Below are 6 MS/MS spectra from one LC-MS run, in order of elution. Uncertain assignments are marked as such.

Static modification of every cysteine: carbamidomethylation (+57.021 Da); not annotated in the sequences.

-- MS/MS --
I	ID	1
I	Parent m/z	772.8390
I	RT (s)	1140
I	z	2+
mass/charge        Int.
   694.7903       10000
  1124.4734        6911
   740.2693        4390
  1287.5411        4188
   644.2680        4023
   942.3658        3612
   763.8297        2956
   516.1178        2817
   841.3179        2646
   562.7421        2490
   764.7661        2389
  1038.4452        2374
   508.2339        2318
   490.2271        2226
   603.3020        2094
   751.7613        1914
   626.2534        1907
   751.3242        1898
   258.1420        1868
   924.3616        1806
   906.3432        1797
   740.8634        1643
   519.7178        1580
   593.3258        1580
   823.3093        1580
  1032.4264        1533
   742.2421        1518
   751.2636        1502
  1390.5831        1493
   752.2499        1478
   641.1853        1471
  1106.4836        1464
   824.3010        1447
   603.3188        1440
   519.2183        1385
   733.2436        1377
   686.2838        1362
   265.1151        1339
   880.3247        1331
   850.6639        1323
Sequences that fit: {"GVTYSLT[Dehydrated]TTCCSGR": "low, 40%", "GVTYS[Dehydrated]LTTTCCSGR": "very low, 25%", "GVTYSLTT[Dehydrated]TCCSGR": "very low, 15%"}
Marked peaks for the first candidate:
* 258.1420 = b3
* 265.1151 = int TY
* 490.2271 = b5-H2O
* 508.2339 = b5
* 519.2183 = y9^2
* 519.7178 = y9^2+i
* 562.7421 = y10^2
* 603.3188 = b6-H2O
* 644.2680 = y11^2
* 686.2838 = y12-NH3^2
* 694.7903 = y12^2
* 740.2693 = y6
* 763.8297 = p-H2O^2
* 823.3093 = y7-H2O
* 824.3010 = y7-NH3
* 841.3179 = y7
* 906.3432 = y8-H2O
* 924.3616 = y8
* 1124.4734 = y10
* 1287.5411 = y11

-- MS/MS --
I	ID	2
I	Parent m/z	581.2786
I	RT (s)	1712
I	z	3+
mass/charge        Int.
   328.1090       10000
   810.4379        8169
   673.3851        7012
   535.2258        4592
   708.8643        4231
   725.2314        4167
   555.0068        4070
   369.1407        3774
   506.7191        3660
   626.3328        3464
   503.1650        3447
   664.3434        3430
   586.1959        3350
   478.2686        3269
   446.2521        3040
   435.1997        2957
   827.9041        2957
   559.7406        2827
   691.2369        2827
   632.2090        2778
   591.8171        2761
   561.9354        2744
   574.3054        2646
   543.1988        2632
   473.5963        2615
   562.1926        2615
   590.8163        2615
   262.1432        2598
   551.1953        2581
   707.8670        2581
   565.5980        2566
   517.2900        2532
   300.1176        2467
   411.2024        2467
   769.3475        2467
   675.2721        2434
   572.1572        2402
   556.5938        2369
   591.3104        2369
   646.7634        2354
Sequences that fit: {"SE[Dehydrated]EYAEQLHVQLADK": "very low, 35%", "SEE[Dehydrated]YAEQLHVQLADK": "very low, 35%", "S[Dehydrated]EEYAEQLHVQLADK": "very low, 20%"}
Marked peaks for the first candidate:
* 262.1432 = y2
* 300.1176 = a3
* 328.1090 = b3
* 446.2521 = y4
* 517.2900 = y9-H2O^2
* 535.2258 = b9^2
* 574.3054 = y5
* 590.8163 = y10^2
* 626.3328 = y11^2
* 673.3851 = y6
* 707.8670 = y12^2
* 810.4379 = y7
* 827.9041 = y14^2

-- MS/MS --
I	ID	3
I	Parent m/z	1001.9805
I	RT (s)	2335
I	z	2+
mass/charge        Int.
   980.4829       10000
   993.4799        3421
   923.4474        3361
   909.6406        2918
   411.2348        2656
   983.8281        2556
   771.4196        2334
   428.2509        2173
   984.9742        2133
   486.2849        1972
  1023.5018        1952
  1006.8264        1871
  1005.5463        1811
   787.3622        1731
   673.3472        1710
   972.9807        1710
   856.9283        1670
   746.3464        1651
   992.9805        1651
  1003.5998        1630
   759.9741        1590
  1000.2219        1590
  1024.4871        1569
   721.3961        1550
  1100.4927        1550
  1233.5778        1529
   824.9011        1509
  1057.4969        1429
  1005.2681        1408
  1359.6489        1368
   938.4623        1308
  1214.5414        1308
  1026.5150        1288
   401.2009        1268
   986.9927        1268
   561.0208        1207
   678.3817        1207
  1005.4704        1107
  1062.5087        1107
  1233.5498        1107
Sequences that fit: {"EALLSSAVDHGSDEVK[Carbamyl]FR": "low, 40%"}
Marked peaks:
* 721.3961 = y5
* 771.4196 = b8
* 923.4474 = y7
* 980.4829 = y8
* 992.9805 = p-H2O^2
* 993.4799 = p-NH3^2
* 1023.5018 = b10
* 1062.5087 = b11-H2O
* 1100.4927 = y9-NH3
* 1214.5414 = y10-H2O

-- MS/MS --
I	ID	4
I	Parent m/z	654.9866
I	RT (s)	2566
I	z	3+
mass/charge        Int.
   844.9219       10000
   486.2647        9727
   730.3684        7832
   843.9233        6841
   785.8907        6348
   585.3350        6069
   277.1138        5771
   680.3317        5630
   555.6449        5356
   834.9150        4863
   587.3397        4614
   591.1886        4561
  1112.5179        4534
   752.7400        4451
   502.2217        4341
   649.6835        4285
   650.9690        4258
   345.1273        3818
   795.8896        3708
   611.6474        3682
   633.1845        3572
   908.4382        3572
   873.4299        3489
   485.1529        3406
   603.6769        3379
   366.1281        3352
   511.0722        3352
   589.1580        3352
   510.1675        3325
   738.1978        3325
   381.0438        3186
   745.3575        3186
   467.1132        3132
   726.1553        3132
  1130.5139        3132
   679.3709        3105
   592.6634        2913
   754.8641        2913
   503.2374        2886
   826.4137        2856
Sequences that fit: {"FEVEVTKEESEAVDT[Dehydrated]LR": "very low, 25%", "FEVEVTKEESEAVD[Dehydrated]TLR": "very low, 15%"}
Marked peaks for the first candidate:
* 277.1138 = b2
* 486.2647 = y4
* 585.3350 = y5
* 680.3317 = y12^2
* 834.9150 = y15-H2O^2
* 843.9233 = y15^2
* 908.4382 = y16^2
* 1112.5179 = y10-H2O
* 1130.5139 = y10

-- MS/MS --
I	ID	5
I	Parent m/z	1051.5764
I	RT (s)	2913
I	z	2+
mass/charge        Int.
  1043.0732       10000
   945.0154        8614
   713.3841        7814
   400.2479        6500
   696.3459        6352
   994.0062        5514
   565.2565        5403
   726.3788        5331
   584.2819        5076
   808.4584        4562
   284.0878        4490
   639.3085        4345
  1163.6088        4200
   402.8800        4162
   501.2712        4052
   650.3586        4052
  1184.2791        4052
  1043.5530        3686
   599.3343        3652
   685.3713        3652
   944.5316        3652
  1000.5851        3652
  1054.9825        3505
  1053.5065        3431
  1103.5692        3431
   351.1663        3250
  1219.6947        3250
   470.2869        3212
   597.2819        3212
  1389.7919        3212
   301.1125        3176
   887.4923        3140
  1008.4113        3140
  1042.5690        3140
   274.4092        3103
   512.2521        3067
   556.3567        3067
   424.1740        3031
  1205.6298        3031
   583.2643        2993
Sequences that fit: {"VN[Deamidated]NASLIGLGYTQTLRPGVK": "low, 55%", "VNN[Deamidated]ASLIGLGYTQTLRPGVK": "very low, 5%"}
Marked peaks for the first candidate:
* 301.1125 = int N[Deamidated]NA
* 400.2479 = y4
* 556.3567 = y5
* 583.2643 = b6-NH3
* 696.3459 = b7-NH3
* 713.3841 = b7
* 944.5316 = y18^2
* 1042.5690 = p-H2O^2
* 1043.0732 = p-NH3^2
* 1103.5692 = b11
* 1219.6947 = y11
* 1389.7919 = y13

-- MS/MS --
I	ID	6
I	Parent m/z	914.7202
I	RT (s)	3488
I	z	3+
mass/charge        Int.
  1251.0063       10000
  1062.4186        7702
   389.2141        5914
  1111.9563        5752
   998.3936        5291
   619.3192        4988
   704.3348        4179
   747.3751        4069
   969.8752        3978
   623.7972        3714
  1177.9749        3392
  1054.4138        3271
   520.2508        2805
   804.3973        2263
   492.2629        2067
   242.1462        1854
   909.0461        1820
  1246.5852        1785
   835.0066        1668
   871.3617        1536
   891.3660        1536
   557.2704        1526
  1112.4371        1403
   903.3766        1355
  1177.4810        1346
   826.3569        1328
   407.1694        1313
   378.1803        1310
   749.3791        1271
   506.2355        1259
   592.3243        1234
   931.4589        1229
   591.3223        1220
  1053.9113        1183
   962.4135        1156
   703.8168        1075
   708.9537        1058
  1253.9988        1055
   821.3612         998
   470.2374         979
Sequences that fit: {"LQFMVQGCE[Dehydrated]NM[Oxidation]CPSMNLFSHGTR": "fairly high, 85%"}
Share of listed intensity explained: 80%; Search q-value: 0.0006
Marked peaks:
* 242.1462 = b2
* 378.1803 = int FMV
* 389.2141 = b3
* 407.1694 = int QFM
* 470.2374 = y4
* 506.2355 = int QFMV
* 520.2508 = b4
* 557.2704 = y5
* 591.3223 = a5
* 619.3192 = b5
* 623.7972 = y11^2
* 703.8168 = y12^2
* 704.3348 = y6
* 747.3751 = b6
* 804.3973 = b7
* 909.0461 = p-NH3^3
* 931.4589 = y8
* 969.8752 = y16^2
* 998.3936 = y17^2
* 1053.9113 = y18-NH3^2
* 1062.4186 = y18^2
* 1111.9563 = y19^2
* 1177.4810 = y20^2
* 1177.9749 = y20^2+i
* 1246.5852 = y11
* 1251.0063 = y21^2

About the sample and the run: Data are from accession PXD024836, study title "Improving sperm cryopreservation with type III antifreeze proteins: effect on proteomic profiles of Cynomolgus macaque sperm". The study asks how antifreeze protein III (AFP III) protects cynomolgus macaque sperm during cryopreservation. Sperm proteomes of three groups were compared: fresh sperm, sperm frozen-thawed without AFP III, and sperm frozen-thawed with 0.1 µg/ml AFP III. Experimental condition: organism: Macaca fascicularis; material: sperm. The sample was digested using trypsin. Run on timsTOF Pro.